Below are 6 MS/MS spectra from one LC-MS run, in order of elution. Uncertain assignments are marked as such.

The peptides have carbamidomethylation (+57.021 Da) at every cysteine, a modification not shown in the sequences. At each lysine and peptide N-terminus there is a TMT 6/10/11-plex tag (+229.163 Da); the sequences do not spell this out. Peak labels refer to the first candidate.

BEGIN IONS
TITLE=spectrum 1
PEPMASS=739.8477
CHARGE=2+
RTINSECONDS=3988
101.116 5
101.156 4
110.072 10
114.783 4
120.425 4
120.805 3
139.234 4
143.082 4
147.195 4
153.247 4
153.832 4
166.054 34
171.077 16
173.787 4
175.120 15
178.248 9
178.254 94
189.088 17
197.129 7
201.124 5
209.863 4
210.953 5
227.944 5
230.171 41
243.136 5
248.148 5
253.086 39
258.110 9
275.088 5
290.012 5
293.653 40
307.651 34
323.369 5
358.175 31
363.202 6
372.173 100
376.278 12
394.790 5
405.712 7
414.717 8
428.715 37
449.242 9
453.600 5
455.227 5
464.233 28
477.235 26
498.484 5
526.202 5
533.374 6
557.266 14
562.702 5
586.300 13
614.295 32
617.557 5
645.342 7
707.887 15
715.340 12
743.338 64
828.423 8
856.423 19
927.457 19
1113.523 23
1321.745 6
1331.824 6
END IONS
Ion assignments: 166.054 = y1 +M[Oxidation]; 253.086 = y2 +S; 477.235 = b2 +SC; 614.295 = b3 +H; 743.338 = b4 +E; 856.423 = b5 +I; 428.715 = b5^2+; 927.457 = b6 +A; 464.233 = b6^2+; 1113.523 = b8 +AD; 557.266 = b8^2+; 189.088 = y2-CH4SO; 455.227 = b6-H2O^2+; 449.242 = a2; 586.300 = a3; 715.340 = a4; 828.423 = a5; 258.110 = int(AAD); 110.072 = immonium H; 230.171 = intact tag
Shortlist:
1. SCHEIAADLSM[Oxidation] [0.99]
Monoisotopic mass: 1477.6744 Da
Matched intensity: 46%

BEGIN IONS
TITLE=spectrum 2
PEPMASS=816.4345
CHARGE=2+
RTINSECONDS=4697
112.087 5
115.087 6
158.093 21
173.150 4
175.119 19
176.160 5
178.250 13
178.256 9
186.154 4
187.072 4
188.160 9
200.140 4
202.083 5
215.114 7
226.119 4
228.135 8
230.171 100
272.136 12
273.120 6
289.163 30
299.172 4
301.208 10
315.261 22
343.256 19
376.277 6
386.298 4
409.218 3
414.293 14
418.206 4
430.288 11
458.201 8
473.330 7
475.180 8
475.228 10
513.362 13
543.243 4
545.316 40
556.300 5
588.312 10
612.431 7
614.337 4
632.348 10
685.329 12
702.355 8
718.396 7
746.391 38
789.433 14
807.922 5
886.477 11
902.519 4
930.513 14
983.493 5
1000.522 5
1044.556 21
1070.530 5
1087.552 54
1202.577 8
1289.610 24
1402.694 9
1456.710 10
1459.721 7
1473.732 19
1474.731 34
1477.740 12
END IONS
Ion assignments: 175.119 = y1 +R; 289.163 = y3 +GG; 418.206 = y4 +E; 475.228 = y5 +G; 588.312 = y6 +L; 702.355 = y7 +N; 886.477 = y9 +AL; 1000.522 = y10 +N; 1087.552 = y11 +S; 1202.577 = y12 +D; 1289.610 = y13 +S; 343.256 = b1 +L; 430.288 = b2 +S; 545.316 = b3 +D; 632.348 = b4 +S; 746.391 = b5 +N; 930.513 = b7 +AL; 1044.556 = b8 +N; 158.093 = y1-NH3; 215.114 = y2-NH3; 272.136 = y3-NH3; 458.201 = y5-NH3; 685.329 = y7-NH3; 983.493 = y10-NH3; 1070.530 = y11-NH3; 614.337 = b4-H2O; 315.261 = a1; 718.396 = a5; 902.519 = a7; 807.922 = precursor-NH3^2+; 187.072 = int(GE); 200.140 = int(LN-CO); 202.083 = int(SN); 228.135 = int(LN); 273.120 = int(SNA); 299.172 = int(NAL); 112.087 = immonium R-NH3; 230.171 = intact tag
Shortlist:
1. LSDSNALNLGEGGR [0.99]
Monoisotopic mass: 1630.8478 Da
Matched intensity: 71%

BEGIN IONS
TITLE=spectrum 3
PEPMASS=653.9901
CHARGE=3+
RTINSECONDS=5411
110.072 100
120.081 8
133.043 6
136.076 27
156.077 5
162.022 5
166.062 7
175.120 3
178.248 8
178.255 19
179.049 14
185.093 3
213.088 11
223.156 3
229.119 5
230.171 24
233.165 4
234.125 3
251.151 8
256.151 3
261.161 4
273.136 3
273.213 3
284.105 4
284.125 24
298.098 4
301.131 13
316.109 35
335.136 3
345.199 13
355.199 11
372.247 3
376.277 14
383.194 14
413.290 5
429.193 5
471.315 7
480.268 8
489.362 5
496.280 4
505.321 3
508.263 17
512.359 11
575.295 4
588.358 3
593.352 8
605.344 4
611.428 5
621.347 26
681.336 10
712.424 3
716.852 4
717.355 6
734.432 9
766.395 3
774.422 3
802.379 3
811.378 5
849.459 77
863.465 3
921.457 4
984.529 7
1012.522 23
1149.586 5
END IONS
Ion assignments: 179.049 = y1 +C; 316.109 = y2 +H; 429.193 = y3 +I; 811.378 = y7; 345.199 = b1 +D; 508.263 = b2 +Y; 621.347 = b3 +L; 734.432 = b4 +I; 849.459 = b5 +D; 1012.522 = b6 +Y; 1149.586 = b7 +H; 575.295 = b7^2+; 681.336 = b9^2+ +PD; 716.852 = b10^2+ +A; 766.395 = b11^2+ +V; 298.098 = y2-H2O; 480.268 = a2; 593.352 = a3; 984.529 = a6; 185.093 = int(PD-CO); 213.088 = int(PD); 223.156 = int(IH-CO); 229.119 = int(ID); 251.151 = int(IH); 273.136 = int(YH-CO); 284.125 = int(PDA); 301.131 = int(YH); 383.194 = int(PDAV); 496.280 = int(PDAVI); 110.072 = immonium H; 133.043 = immonium C(cam); 136.076 = immonium Y; 230.171 = intact tag; 717.355 = b10^2+ isotope
Shortlist:
1. DYLIDYHPDAVIHC [0.99]
Monoisotopic mass: 1958.9399 Da
Matched intensity: 76%

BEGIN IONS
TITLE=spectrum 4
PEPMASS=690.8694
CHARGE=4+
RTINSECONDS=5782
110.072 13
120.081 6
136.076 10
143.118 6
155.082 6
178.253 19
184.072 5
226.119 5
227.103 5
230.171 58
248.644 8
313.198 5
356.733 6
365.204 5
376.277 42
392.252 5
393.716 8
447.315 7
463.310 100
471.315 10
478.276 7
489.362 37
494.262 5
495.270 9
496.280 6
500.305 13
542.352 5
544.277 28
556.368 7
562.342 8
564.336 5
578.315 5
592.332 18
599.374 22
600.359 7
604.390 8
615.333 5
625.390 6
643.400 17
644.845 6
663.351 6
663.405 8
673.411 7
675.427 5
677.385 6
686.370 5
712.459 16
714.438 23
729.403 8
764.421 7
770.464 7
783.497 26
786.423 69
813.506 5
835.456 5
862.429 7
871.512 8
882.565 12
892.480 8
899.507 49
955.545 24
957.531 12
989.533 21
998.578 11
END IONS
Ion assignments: 376.277 = y1 +K; 489.362 = y2 +I; 604.390 = y3 +D; 764.421 = y4 +C; 835.456 = y5 +A; 892.480 = y6 +G; 989.533 = y7 +P; 495.270 = y7^2+; 500.305 = b3 +AQA; 599.374 = b4 +V; 712.459 = b5 +I; 783.497 = b6 +A; 882.565 = b7 +V; 686.370 = precursor-H2O^4+; 226.119 = int(PGA); 230.171 = intact tag
Shortlist:
1. AQAVIAVGSCATDGAGIPGACDIK [0.99]
Monoisotopic mass: 2759.4352 Da
Matched intensity: 32%

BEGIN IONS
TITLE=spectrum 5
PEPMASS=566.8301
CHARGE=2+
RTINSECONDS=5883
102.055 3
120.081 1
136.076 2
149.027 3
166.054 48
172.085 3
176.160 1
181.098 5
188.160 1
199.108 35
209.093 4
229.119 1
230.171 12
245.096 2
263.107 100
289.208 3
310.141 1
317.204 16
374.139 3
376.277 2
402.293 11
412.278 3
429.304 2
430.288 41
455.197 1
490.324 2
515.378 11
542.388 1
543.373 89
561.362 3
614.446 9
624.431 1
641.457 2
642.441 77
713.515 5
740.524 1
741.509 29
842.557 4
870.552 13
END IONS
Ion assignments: 166.054 = y1 +M[Oxidation]; 263.107 = y2 +P; 317.204 = b1 +S; 430.288 = b2 +L; 543.373 = b3 +L; 642.441 = b4 +V; 741.509 = b5 +V; 870.552 = b6 +E; 199.108 = y2-CH4SO; 245.096 = y2-H2O; 374.139 = y3-H2O; 412.278 = b2-H2O; 624.431 = b4-H2O; 289.208 = a1; 402.293 = a2; 515.378 = a3; 614.446 = a4; 713.515 = a5; 842.557 = a6; 229.119 = int(VE); 102.055 = immonium E; 230.171 = intact tag
Shortlist:
1. SLLVVEPM[Oxidation] [0.99]
Monoisotopic mass: 1131.6412 Da
Matched intensity: 94%

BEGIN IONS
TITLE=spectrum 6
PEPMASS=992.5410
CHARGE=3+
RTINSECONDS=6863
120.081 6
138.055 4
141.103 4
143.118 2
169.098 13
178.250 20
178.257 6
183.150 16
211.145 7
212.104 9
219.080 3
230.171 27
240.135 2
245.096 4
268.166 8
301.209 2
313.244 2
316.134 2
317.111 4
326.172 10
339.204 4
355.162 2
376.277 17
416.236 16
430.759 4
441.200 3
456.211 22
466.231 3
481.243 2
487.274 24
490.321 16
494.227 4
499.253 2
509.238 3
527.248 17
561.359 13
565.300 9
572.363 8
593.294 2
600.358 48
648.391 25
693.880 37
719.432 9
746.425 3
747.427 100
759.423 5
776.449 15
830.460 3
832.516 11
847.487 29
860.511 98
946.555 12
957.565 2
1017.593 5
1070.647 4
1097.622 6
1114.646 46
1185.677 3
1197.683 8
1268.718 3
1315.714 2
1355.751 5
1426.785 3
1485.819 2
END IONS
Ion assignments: -
Shortlist: no peptide assigned

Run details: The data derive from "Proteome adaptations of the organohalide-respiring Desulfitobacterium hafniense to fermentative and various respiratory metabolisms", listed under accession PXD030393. This sample is of Desulfitobacterium hafniense DCB-2 origin. Sample conditions: strain: DCB-2; material: cells; extract: OFF-Gel peptide fraction; fraction: 01. Protease used: trypsin. Fragmentation: HCD; instrument: Orbitrap Fusion Lumos.